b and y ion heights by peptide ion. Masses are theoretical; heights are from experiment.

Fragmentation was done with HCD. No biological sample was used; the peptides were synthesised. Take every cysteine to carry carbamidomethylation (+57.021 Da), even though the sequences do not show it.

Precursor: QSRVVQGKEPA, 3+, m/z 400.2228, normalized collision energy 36
'187.108' '100' "y2"
'315.166' '16' "y6++"
'372.199' '13' "b3"
'471.267' '10' "b4"
'570.336' '18' "b5"
'755.416' '17' "b7"

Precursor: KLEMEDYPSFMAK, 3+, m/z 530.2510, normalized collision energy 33
'147.113' '15' "y1"
'218.150' '15' "y2"
'242.186' '5' "b2"
'316.160' '2' "b5++"
'340.675' '64' "y6++"
'349.190' '15' "y3"
'371.229' '12' "b3"
'422.207' '2' "y7++"
'496.259' '17' "y4"
'502.269' '14' "b4"
'583.291' '45' "y5"
'631.312' '16' "b5"
'680.344' '98' "y6"
'746.339' '100' "b6"
'843.407' '4' "y7"
'909.402' '15' "b7"
'958.434' '3' "y8"

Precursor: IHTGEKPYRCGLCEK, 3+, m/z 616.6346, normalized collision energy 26
'147.113' '7' "y1"
'251.150' '45' "b2"
'352.198' '6' "b3"
'591.773' '5' "y9++"
'655.821' '6' "y10++"
'748.853' '18' "y12++"
'799.377' '100' "y13++"
'851.395' '6' "b14++"
'867.906' '6' "y14++"

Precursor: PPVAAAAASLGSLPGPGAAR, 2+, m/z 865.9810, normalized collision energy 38
'175.119' '98' "y1"
'195.113' '43' "b2"
'294.181' '88' "b3"
'365.218' '100' "b4"
'436.255' '53' "b5"
'471.267' '18' "y5"
'507.293' '46' "b6"
'578.330' '32' "b7"
'625.342' '81' "y7"
'649.367' '12' "b8"
'738.426' '21' "y8"
'825.458' '20' "y9"
'882.479' '63' "y10"
'995.563' '29' "y11"
'1082.595' '82' "y12"
'1153.632' '66' "y13"
'1224.670' '65' "y14"
'1295.707' '77' "y15"
'1366.744' '56' "y16"
'1437.781' '51' "y17"
'1536.849' '22' "y18"
'1633.902' '22' "y19"

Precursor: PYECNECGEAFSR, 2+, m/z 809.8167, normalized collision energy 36
'175.119' '32' "y1"
'261.123' '89' "b2"
'262.151' '23' "y2"
'390.166' '44' "b3"
'409.219' '20' "y3"
'480.257' '65' "y4"
'550.197' '24' "b4"
'609.299' '15' "y5"
'666.321' '64' "y6"
'826.351' '95' "y7"
'955.394' '54' "y8"
'1069.437' '65' "y9"
'1229.467' '100' "y10"
'1358.510' '95' "y11"

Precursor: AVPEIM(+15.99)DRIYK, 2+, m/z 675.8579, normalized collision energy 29
'147.113' '2' "y1"
'171.113' '4' "b2"
'268.166' '1' "b3"
'310.176' '2' "y2"
'397.208' '1' "b4"
'423.260' '1' "y3"
'477.758' '2' "y7++"
'510.292' '1' "b5"
'542.279' '1' "y8++"
'579.361' '3' "y4"
'590.805' '100' "y9++"
'640.339' '2' "y10++"
'694.388' '1' "y5"
'841.424' '3' "y6"
'928.456' '1' "b8"
'954.508' '5' "y7"
'1041.540' '1' "b9"
'1083.550' '3' "y8"
'1180.603' '14' "y9"
'1204.603' '1' "b10"

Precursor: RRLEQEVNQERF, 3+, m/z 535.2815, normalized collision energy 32
'157.108' '10' "b2++"
'166.086' '34' "y1"
'213.650' '4' "b3++"
'226.119' '2' "y3++"
'278.172' '49' "b4++"
'313.210' '2' "b2"
'322.187' '35' "y2"
'342.201' '13' "b5++"
'347.169' '5' "y5++"
'406.722' '73' "b6++"
'451.230' '17' "y3"
'456.257' '25' "b7++"
'513.278' '41' "b8++"
'555.336' '10' "b4"
'577.307' '38' "b9++"
'579.289' '30' "y4"
'641.829' '74' "b10++"
'693.331' '100' "y5"
'724.368' '4' "y11++"
'792.400' '45' "y6"
'812.437' '4' "b6"
'921.442' '21' "y7"
'1049.501' '18' "y8"
'1178.544' '4' "y9"
'1291.628' '4' "y10"

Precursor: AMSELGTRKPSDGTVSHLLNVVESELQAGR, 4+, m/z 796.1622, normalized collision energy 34
'175.119' '18' "y1"
'203.085' '21' "b2"
'232.140' '9' "y2"
'290.117' '10' "b3"
'303.178' '13' "y3"
'419.159' '9' "b4"
'431.236' '20' "y4"
'536.284' '5' "b10++"
'544.320' '23' "y5"
'585.621' '8' "b17+++"
'623.316' '15' "b18+++"
'637.314' '8' "b12++"
'661.011' '14' "b19+++"
'673.363' '18' "y6"
'699.025' '34' "b20+++"
'716.348' '5' "b14++"
'732.048' '15' "b21+++"
'760.395' '49' "y7"
'779.412' '7' "y22+++"
'782.926' '11' "y14++"
'809.399' '29' "b16++"
'846.414' '7' "b8"
'877.928' '35' "b17++"
'889.437' '100' "y8"
'934.470' '14' "b18++"
'960.490' '8' "b27+++"
'974.509' '10' "b9"
'988.506' '73' "y9"
'991.012' '8' "b19++"
'993.855' '9' "y28+++"
'1037.535' '6' "y29+++"
'1048.034' '16' "b20++"
'1056.040' '5' "y20++"
'1087.574' '21' "y10"
'1097.568' '9' "b21++"
'1201.617' '39' "y11"
'1211.623' '6' "b23++"
'1273.620' '6' "b12"
'1314.701' '16' "y12"
'1427.785' '8' "y13"

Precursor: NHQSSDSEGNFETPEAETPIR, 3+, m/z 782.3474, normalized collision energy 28
'175.119' '3' "y1"
'252.109' '11' "b2"
'378.649' '1' "b7++"
'380.168' '5' "b3"
'385.256' '11' "y3"
'443.170' '2' "b8++"
'456.743' '58' "y8++"
'467.200' '4' "b4"
'471.681' '3' "b9++"
'486.303' '12' "y4"
'507.267' '18' "y9++"
'528.703' '8' "b10++"
'554.232' '1' "b5"
'602.237' '21' "b11++"
'615.346' '9' "y5"
'666.758' '6' "b12++"
'669.259' '9' "b6"
'686.383' '18' "y6"
'702.344' '23' "y12++"
'717.282' '8' "b13++"
'756.291' '6' "b7"
'815.426' '12' "y7"
'885.333' '11' "b8"
'912.479' '100' "y8"
'942.355' '9' "b9"
'1013.526' '33' "y9"
'1056.398' '25' "b10"
'1142.569' '16' "y10"
'1203.466' '7' "b11"
'1289.637' '3' "y11"
'1332.509' '8' "b12"
'1433.556' '9' "b13"

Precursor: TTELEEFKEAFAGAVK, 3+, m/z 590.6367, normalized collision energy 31
'147.113' '33' "y1"
'159.113' '4' "y3++"
'203.103' '35' "b2"
'246.181' '10' "y2"
'332.145' '6' "b3"
'374.240' '13' "y4"
'445.277' '9' "y5"
'460.764' '6' "y9++"
'534.298' '15' "y10++"
'592.345' '18' "y6"
'598.819' '10' "y11++"
'663.340' '31' "y12++"
'719.882' '56' "y13++"
'784.404' '100' "y14++"
'792.425' '28' "y8"
'834.928' '27' "y15++"
'920.520' '12' "y9"
'1067.588' '9' "y10"
'1196.631' '7' "y11"

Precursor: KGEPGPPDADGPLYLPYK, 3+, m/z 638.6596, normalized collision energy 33
'147.113' '14' "y1"
'186.124' '3' "b2"
'283.650' '5' "b6++"
'310.176' '15' "y2"
'315.166' '25' "b3"
'407.229' '100' "y3"
'412.219' '3' "b4"
'447.260' '22' "y7++"
'469.241' '47' "b5"
'475.771' '2' "y8++"
'511.233' '1' "b11++"
'520.313' '27' "y4"
'559.759' '6' "b12++"
'566.293' '11' "b6"
'683.376' '37' "y5"
'723.369' '1' "y13++"
'778.373' '29' "b8"
'796.460' '19' "y6"
'800.406' '2' "y15++"
'849.410' '10' "b9"
'893.513' '17' "y7"
'950.535' '13' "y8"
'964.437' '13' "b10"
'1021.458' '25' "b11"
'1065.562' '6' "y9"
'1136.599' '2' "y10"
'1231.595' '4' "b13"
'1348.678' '1' "y12"